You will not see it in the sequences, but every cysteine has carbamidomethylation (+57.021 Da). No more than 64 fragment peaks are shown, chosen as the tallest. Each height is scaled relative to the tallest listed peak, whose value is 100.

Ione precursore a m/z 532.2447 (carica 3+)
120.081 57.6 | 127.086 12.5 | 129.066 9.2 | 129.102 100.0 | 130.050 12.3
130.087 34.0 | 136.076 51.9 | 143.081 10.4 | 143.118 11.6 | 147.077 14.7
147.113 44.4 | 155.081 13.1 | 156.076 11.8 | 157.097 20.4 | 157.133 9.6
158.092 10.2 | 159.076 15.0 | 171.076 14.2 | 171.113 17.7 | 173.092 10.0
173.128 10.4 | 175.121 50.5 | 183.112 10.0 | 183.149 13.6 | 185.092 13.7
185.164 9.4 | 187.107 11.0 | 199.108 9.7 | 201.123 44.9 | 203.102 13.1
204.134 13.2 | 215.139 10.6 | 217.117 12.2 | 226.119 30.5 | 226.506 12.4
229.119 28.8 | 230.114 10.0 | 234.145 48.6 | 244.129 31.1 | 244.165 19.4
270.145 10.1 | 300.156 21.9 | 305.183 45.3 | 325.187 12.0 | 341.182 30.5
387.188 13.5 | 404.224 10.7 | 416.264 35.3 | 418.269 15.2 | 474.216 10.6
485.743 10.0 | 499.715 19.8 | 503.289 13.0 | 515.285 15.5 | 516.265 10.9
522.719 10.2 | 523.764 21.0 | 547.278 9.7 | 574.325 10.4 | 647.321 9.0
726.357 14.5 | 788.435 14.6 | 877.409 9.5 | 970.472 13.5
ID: TTSTM(ox)SPFEDHIGR
Certainty: 90%
Modifications: oxidation on M5 | Chemical formula: C66H103N19O25S | Matched intensity: 14% | Source protein: E3 ubiquitin-protein ligase (RSP5, A0ABP0ARW6) | Neutral mass: 1593.712 Da | Residues the ladder does not order: S3-S6, P7-F8, E9-G13
Identified fragments:
mz,ion
120.081,Imm-F
158.092,y1-NH3
175.121,y1
185.092,b2-H2O
203.102,b2
485.743,y8++
726.357,y6
970.472,y8

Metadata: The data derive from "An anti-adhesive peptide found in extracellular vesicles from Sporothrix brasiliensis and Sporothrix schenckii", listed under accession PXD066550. The analysed material came from Sporothrix sp. For digestion, trypsin was used. Precursors were fragmented using HCD; instrument: Orbitrap Exploris 480.